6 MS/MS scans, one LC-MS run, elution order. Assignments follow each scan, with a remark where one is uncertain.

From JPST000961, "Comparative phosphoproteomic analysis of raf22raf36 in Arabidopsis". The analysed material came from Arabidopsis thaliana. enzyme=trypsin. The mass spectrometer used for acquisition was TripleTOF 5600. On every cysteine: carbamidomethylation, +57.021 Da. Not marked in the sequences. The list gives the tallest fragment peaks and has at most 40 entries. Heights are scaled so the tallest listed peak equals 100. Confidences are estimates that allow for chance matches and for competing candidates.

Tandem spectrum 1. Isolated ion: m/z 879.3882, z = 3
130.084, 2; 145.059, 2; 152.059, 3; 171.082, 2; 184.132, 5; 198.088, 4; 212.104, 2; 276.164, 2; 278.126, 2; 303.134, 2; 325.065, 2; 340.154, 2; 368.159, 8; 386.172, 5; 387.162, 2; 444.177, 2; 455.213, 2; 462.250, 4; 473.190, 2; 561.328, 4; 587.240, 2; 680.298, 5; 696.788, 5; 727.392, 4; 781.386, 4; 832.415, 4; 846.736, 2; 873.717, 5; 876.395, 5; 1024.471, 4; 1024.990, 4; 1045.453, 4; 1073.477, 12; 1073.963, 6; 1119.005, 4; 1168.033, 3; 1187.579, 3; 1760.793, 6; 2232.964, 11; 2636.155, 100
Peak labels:
ion	m/z
precursor	2636.155
y21(2+)	1073.477
y22	2232.964
y16	1760.793
y21(2+) M+1	1073.963
b5-18	386.172
y11(2+)	680.298
precursor-17(3+)	873.717
b11	876.395
b3-18	198.088
y4	462.250
y5	561.328
y7-18	727.392
precursor-98(3+)	846.736
y1-17	130.084
b2	145.059
y2	276.164
b4	303.134
b6-18	473.190
b8-18	587.240
Leading candidate: SGASTSGGGDVGDASAY[Phospho]QSRPSVSVEK
Confidence: 0.30
Runners-up: SGASTSGGGDVGDASAYQSRPS[Phospho]VSVEK - 0.30; SGASTSGGGDVGDASAYQS[Phospho]RPSVSVEK - 0.20; SGASTSGGGDVGDAS[Phospho]AYQSRPSVSVEK - 0.10
Same sequence; the site is what is uncertain.

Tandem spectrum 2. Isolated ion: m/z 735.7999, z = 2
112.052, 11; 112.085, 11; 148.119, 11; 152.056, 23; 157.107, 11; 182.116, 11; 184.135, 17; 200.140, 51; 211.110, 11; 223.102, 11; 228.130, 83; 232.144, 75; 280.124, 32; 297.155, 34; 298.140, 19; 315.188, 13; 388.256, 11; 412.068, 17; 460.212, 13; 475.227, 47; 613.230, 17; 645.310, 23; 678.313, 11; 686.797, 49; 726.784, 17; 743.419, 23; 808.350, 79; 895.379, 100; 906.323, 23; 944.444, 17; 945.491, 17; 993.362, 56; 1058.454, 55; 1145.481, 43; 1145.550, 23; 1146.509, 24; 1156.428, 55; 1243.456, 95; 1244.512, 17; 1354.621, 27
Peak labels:
ion	m/z
y9-98	895.379
y11	1243.456
b2	228.130
y8-98	808.350
y2	232.144
y9	993.362
y10-98	1058.454
y10	1156.428
a2	200.140
precursor-98(2+)	686.797
y5	475.227
y11-98	1145.481
b3-18	297.155
y6-17(2+)	280.124
y7-98	645.310
y8	906.323
b3-17	298.140
y11-18(2+)	613.230
precursor-18(2+)	726.784
b4-18	460.212
imm. R-17	112.085
y1-18	157.107
b2-17	211.110
Leading candidate: NLSYSYS[Phospho]TGADGR
Confidence: 0.75
Runners-up: NLSYSYST[Phospho]GADGR - 0.20
Same sequence; the site is what is uncertain.

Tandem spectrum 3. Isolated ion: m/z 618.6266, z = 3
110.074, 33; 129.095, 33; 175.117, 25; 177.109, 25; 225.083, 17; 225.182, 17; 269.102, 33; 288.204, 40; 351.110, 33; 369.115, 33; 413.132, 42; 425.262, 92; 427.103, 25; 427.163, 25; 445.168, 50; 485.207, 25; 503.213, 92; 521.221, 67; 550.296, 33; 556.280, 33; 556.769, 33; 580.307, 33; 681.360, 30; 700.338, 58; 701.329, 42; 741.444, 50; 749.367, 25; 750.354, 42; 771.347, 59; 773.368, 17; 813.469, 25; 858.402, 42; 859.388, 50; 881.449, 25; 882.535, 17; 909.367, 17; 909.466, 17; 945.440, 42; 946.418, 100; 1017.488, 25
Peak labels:
ion	m/z
y3	425.262
y6	771.347
y5	700.338
y7	858.402
CDH internal	413.132
b7-17	750.354
y8	945.440
y2	288.204
imm. H	110.074
y1	175.117
b7-18	749.367
a9	881.449
b9	909.466
Leading candidate: KLSS[Phospho]ALSAASSACDHIR
Confidence: 0.40
Runners-up: KLSSALS[Phospho]AASSACDHIR - 0.25; KLS[Phospho]SALSAASSACDHIR - 0.25
Same sequence; the site is what is uncertain.

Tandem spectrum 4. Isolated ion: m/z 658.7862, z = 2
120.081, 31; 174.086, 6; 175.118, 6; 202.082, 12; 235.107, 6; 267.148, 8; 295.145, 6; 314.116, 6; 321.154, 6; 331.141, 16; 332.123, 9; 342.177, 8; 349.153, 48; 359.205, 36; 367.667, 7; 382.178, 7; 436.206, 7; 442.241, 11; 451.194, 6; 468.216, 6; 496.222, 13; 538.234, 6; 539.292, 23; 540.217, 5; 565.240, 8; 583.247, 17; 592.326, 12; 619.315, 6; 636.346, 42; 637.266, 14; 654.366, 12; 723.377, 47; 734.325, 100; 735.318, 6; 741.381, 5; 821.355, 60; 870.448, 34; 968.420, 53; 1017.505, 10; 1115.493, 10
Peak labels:
ion	m/z
y6	734.325
y7	821.355
y8	968.420
b3	349.153
y7-98	723.377
y6-98	636.346
y3	359.205
y8-98	870.448
imm. F	120.081
y5-98	539.292
b5	583.247
b3-18	331.141
y5	637.266
b4	496.222
b2	202.082
y4-98	442.241
y9	1115.493
y9-98	1017.505
b3-17	332.123
FF-28 internal	267.148
b5-18	565.240
y3-17	342.177
SFF internal	382.178
y6(2+)	367.667
y1	175.118
a2	174.086
SF internal	235.107
y6 M+1	735.318
FF internal	295.145
a3	321.154
y4	540.217
Leading candidate: NSFFSPPT[Phospho]PSR
Confidence: 0.98
Runners-up: nothing close
Modified residues: phosphorylation on T8
Chemical formula: C56H82N15O20P
Calculated mass: 1315.5598 Da
Error: -1.5 ppm
Stretches of unproven order: N1-S2, P9-S10

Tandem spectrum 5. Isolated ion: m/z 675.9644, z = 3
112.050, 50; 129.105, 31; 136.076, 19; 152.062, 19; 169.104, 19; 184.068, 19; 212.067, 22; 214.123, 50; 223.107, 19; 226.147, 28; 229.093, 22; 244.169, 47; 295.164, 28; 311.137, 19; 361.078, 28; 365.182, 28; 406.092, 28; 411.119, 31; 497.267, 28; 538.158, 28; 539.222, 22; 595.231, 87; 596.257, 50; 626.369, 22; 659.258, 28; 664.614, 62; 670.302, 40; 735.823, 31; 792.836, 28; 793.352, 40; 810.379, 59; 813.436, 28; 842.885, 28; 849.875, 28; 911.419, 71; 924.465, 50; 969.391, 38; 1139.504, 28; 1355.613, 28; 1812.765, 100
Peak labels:
ion	m/z
y16	1812.765
y5	595.231
y8	911.419
y7	810.379
b2	214.123
y2	244.169
precursor-17(3+)	670.302
y7-17	793.352
b9-17	969.391
y1-18	129.105
y13(2+)	735.823
y5-98	497.267
y14(2+)	792.836
y8-98	813.436
b16-98(2+)	842.885
y15(2+)	849.875
y10	1139.504
y12	1355.613
NN internal	229.093
b5-17	539.222
b3-17	311.137
Leading candidate: VNNNNDSEVETSKPSS[Phospho]PK
Confidence: 0.90
Runners-up: VNNNNDSEVETSKPS[Phospho]SPK - 0.10
Same sequence; the site is what is uncertain.
Modified residues: phosphorylation on S16
Chemical formula: C78H129N24O37P
Calculated mass: 2024.8688 Da
Error: +1.3 ppm
Stretches of unproven order: V1-N2, S7-E8, V9-E10, S12-K13, P14-S16, P17-K18

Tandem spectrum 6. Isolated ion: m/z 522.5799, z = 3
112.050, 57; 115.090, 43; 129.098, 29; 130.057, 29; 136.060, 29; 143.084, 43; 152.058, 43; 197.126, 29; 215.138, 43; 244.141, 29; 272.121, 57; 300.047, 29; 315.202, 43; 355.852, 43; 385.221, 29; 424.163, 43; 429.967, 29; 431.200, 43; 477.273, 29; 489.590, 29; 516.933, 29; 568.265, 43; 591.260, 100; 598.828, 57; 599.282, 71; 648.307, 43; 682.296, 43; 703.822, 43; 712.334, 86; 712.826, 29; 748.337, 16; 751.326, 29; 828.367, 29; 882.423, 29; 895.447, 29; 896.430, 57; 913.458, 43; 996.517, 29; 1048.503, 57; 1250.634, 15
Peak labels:
ion	m/z
y10(2+)	591.260
y12(2+)	712.334
PERTD internal	599.282
b3	272.121
y11-98(2+)	598.828
y8-17	896.430
a2	115.090
b2	143.084
y3	315.202
y12-17(2+)	703.822
y8	913.458
b4	385.221
y12(2+) M+1	712.826
y8-18	895.447
y9-98	996.517
Leading candidate: AAEIST[Phospho]PERTDAPK
Confidence: 0.80
Runners-up: AAEIS[Phospho]TPERTDAPK - 0.10; anything else - 0.10
Same sequence; the site is what is uncertain.